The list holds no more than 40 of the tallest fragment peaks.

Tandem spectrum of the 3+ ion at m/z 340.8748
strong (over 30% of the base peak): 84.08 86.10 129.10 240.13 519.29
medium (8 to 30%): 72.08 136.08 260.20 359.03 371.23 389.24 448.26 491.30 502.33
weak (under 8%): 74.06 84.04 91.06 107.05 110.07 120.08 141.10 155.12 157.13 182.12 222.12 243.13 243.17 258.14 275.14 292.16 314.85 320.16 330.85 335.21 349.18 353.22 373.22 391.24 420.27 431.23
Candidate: KYVGAIEKL (0.99)
Explained intensity: 72%; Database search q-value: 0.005; Source protein: Integrin beta-1-binding protein 1 (ITGB1BP1, O14713); Location: 66-74; Taxon: Homo sapiens; Order taken from the database: K1-Y2, V3-G4, K8-L9
Peak assignments:
- 86.10: imm(L/I)
- 84.08: imm(K-NH3)
- 240.13: int EK-H2O
- 519.29: b5+
- 448.26: b4+
- 371.23: y3-H2O+
- 389.24: y3+
- 260.20: y2+
- 502.33: y4+
- 136.08: imm(Y)
- 72.08: imm(V)
- 491.30: a5+
- 258.14: int EK
- 373.22: b3-H2O+
- 243.17: y2-NH3+
- 292.16: b2+
- 320.16: int YVG
- 431.23: b4-NH3+
- 243.13: int IE
- 275.14: b2-NH3+
- 84.04: imm(E-H2O)

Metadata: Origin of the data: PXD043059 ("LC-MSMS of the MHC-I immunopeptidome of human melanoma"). The sample material stems from Homo sapiens. The workflow contained no protease digestion step. Which instrument? orbitrap.